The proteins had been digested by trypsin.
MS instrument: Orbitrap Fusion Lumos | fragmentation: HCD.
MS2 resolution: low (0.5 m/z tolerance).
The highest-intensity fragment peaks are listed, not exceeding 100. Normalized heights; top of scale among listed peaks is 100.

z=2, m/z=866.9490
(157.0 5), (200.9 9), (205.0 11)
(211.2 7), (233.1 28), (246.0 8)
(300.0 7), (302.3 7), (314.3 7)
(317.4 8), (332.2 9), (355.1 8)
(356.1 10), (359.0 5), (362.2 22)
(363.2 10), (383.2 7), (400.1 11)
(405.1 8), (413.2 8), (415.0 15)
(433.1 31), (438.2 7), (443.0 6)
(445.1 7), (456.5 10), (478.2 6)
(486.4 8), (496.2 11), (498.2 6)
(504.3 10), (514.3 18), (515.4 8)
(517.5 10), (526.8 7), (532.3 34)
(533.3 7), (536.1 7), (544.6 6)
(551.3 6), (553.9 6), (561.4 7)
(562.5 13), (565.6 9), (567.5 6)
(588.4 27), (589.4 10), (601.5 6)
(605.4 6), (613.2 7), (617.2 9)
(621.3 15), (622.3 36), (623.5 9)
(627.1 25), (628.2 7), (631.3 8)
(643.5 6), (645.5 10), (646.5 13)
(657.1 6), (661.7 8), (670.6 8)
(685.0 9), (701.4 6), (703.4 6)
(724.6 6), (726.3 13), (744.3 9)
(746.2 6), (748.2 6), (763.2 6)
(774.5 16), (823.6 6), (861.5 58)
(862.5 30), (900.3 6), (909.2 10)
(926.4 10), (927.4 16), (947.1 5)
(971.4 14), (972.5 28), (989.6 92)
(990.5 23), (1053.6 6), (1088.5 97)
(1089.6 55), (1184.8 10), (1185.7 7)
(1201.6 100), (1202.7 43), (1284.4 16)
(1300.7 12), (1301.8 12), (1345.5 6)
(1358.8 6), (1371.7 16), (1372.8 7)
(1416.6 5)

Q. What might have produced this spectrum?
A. TMEAVLVQSADAISAAR, probability 0.99

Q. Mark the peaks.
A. 1201.6 y_12, 1088.5 y_11, 989.6 y_10, 861.5 y_9, 1089.6 y_11 M+1, 1202.7 y_12 M+1, 532.3 b_5, 433.1 b_4, 862.5 y_9 M+1, 972.5 y_10-NH3, 233.1 b_2, 588.4 y_6, 990.5 y_10 M+1, 362.2 b_3, 514.3 b_5-H2O, 1371.7 y_14, 774.5 y_8, 415.0 b_4-H2O, 971.4 y_10-H2O, 726.3 b_7-H2O, 1300.7 y_13, 205.0 a_2, 517.5 y_5, 645.5 b_6, 589.4 y_6 M+1, 504.3 a_5, 744.3 b_7, 317.4 y_3, 405.1 a_4, 246.0 y_2, 515.4 b_5-H2O M+1, 533.3 b_5 M+1, 1372.8 y_14 M+1, 703.4 y_7, 601.5 y_12^2, 1416.6 b_14